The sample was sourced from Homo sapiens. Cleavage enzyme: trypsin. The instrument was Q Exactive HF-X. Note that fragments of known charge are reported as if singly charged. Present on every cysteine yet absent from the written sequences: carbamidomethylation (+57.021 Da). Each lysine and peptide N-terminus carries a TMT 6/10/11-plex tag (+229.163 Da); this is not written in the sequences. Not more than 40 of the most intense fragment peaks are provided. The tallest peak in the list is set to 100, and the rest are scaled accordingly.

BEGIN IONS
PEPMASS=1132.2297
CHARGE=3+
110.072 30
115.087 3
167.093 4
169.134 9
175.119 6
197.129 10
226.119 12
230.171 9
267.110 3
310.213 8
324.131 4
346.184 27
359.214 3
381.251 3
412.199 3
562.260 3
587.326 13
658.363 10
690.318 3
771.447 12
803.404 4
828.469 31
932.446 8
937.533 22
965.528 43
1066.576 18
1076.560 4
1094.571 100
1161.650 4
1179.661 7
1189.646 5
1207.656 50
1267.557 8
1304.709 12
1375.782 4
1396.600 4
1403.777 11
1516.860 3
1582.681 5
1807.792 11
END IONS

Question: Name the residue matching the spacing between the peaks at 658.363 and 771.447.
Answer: The difference is 113.084, which corresponds to leucine or isoleucine (L/I), residue mass 113.084.

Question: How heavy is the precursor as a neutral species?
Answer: The expression (m/z − 1.00728) × 3 evaluates to 3393.667 Da.

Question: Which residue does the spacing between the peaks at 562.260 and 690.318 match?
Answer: With a residue mass of 128.059, glutamine (Q) matches the gap of 128.058.

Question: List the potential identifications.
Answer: ELDALGHELPVLAPQWEGYDELQTDGNR (confidence 0.99)

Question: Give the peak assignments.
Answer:
110.072	immonium H
169.134	internal-PV-CO
175.119	y1
197.129	internal-PV
226.119	internal-PQ
230.171	tag ion
267.110	internal-HE
310.213	internal-LPV
324.131	internal-GHE
346.184	y3
359.214	b1
381.251	internal-PVLA
412.199	internal-PQW
562.260	y5
587.326	b3
658.363	b4
690.318	y6
771.447	b5
803.404	y7
828.469	b6
932.446	y8
937.533	a7
965.528	b7
1066.576	a8
1076.560	b8-H2O
1094.571	b8
1179.661	a9
1189.646	b9-H2O
1207.656	b9
1267.557	y11
1304.709	b10
1375.782	a11
1396.600	y12
1403.777	b11
1516.860	b12
1582.681	y13
1807.792	y15

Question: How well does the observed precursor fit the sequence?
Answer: Calculated m/z: 1132.2299; error: -0.2 ppm.